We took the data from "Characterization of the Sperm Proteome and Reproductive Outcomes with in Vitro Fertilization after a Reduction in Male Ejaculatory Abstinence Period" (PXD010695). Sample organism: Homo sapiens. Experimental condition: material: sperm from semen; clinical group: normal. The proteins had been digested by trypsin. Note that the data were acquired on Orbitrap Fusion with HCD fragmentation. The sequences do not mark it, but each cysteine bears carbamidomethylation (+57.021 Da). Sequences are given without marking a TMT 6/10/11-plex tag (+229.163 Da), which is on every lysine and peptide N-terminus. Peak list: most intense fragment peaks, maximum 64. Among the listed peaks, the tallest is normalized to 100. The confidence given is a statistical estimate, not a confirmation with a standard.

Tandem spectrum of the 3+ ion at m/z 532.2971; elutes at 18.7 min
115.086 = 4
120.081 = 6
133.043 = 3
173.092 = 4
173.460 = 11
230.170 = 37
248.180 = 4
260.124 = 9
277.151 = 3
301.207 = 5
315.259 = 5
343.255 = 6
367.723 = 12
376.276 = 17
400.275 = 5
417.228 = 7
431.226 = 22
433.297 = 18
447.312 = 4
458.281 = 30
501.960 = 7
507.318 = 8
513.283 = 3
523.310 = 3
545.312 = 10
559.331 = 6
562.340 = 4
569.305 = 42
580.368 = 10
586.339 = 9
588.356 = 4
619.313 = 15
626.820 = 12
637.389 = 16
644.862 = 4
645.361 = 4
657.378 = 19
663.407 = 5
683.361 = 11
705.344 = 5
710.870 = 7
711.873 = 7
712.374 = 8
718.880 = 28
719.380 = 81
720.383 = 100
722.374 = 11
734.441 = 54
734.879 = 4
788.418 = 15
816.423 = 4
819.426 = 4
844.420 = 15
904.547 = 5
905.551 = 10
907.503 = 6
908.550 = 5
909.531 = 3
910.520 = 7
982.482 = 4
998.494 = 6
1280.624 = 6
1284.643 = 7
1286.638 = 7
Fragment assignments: y1 at 376.28; y2 at 433.30; y3 at 580.37; y4 at 637.39; y5 at 734.44; y5²⁺ at 367.72; y8²⁺ at 569.31; y9²⁺ at 626.82; b1 at 343.26; b2 at 458.28; b3 at 545.31; b4 at 705.34; b5²⁺ at 431.23; b5-NH3 at 844.42; b7-NH3 at 998.49; a1 at 315.26; immonium F at 120.08; immonium C(cam) at 133.04; whole tag at 230.17
Rank 1: LDSCRPGFGK - secure
Mods: only the fixed ones; Mass error: -0.5 ppm; Explained intensity: 40%; Bond coverage: 9 of 9; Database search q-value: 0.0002; Protein match: Zona pellucida-binding protein 2 (ZPBP2, Q6X784); Location: 275-284; Protein's organism: Homo sapiens; Residues whose order the peaks leave open: none